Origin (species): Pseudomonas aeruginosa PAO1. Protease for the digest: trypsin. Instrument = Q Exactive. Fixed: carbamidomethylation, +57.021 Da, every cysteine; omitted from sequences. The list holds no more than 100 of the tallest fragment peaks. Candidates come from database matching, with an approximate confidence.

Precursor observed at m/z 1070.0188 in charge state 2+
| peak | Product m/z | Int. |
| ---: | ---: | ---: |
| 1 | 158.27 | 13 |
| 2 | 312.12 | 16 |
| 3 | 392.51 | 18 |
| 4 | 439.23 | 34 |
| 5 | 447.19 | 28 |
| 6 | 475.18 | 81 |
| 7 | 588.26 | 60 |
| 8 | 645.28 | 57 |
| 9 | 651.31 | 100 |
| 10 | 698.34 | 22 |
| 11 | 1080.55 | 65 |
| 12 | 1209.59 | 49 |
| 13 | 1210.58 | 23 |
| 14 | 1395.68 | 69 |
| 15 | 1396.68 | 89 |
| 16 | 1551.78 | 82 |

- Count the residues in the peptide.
  Number of residues: 19.

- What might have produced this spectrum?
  {"(-17.03)-QAEYIGVSVEGPFKPDTYR": "99%"}

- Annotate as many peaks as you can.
  y5 at 651.31 | y12 isotope at 1396.68 | y14 at 1551.78 | b4 at 475.18 | y12 at 1395.68 | y9 at 1080.55 | b5 at 588.26 | b6 at 645.28 | y10 at 1209.59 | y3 at 439.23 | a4 at 447.19 | y12++ at 698.34 | b3 at 312.12

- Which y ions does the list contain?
  y3, y5, y9, y10, y12 and y14.

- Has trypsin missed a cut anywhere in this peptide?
  No missed cleavages.

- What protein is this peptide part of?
  Adenosylhomocysteinase (ahcY, Q9I685), residues 450 to 468.

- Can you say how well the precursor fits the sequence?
  m/z calculated: 1070.0233. Resulting error: -4.2 ppm.